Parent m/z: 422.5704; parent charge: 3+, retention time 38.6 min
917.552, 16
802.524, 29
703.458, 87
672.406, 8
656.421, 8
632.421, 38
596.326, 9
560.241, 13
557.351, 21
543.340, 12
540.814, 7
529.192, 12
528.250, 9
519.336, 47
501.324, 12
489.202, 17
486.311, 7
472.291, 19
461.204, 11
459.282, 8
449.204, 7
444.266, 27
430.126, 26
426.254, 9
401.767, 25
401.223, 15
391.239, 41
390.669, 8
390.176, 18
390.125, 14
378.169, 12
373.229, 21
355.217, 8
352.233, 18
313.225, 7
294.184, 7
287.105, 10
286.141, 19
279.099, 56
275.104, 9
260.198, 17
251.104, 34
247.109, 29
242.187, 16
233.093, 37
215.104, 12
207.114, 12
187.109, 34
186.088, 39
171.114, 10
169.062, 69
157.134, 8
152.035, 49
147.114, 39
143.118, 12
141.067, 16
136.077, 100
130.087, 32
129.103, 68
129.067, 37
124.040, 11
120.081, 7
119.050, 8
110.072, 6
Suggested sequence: GQYDVAIKMIK
Chance of being right: 99%
Runners-up: none
Modified residues: none
Chemical formula: C57H96N14O16S
Calculated mass: 1264.6849 Da
Precursor error: +3.5 ppm
Share of listed intensity explained: 67%
From protein: Tyrosine-protein kinase BTK (BTK, Q06187)
Measured neutral mass: 1264.689 Da
Order taken from the database: G1-Q2
Identified fragments:
917.552, 16 = y8
802.524, 29 = y7
703.458, 87 = y6
672.406, 8 = n/a
656.421, 8 = n/a
632.421, 38 = y5
596.326, 9 = y10-NH3 2+
560.241, 13 = n/a
557.351, 21 = n/a
543.340, 12 = n/a
540.814, 7 = y9 2+
529.192, 12 = n/a
528.250, 9 = n/a
519.336, 47 = y4
501.324, 12 = y4-H2O
489.202, 17 = n/a
486.311, 7 = int IKMI
472.291, 19 = n/a
461.204, 11 = n/a
459.282, 8 = y8 2+
449.204, 7 = int YDVA
444.266, 27 = int AIKM
430.126, 26 = n/a
426.254, 9 = n/a
401.767, 25 = y7 2+
401.223, 15 = n/a
391.239, 41 = y3
390.669, 8 = n/a
390.176, 18 = n/a
390.125, 14 = n/a
378.169, 12 = int YDV
373.229, 21 = y3-H2O
355.217, 8 = n/a
352.233, 18 = y6 2+
313.225, 7 = int AIK
294.184, 7 = n/a
287.105, 10 = n/a
286.141, 19 = int DVA
279.099, 56 = int YD
275.104, 9 = n/a
260.198, 17 = y2
251.104, 34 = int YD-CO
247.109, 29 = n/a
242.187, 16 = y2-H2O
233.093, 37 = n/a
215.104, 12 = int DV
207.114, 12 = n/a
187.109, 34 = int DV-CO
186.088, 39 = b2
171.114, 10 = int VA
169.062, 69 = b2-NH3
157.134, 8 = n/a
152.035, 49 = n/a
147.114, 39 = y1
143.118, 12 = int VA-CO
141.067, 16 = n/a
136.077, 100 = Y immonium
130.087, 32 = y1-NH3
129.103, 68 = y1-H2O
129.067, 37 = n/a
124.040, 11 = n/a
120.081, 7 = n/a
119.050, 8 = n/a
110.072, 6 = n/a

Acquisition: The sample under study is from Homo sapiens. Proteins were cut into peptides with trypsin. Spectra were acquired by HCD fragmentation.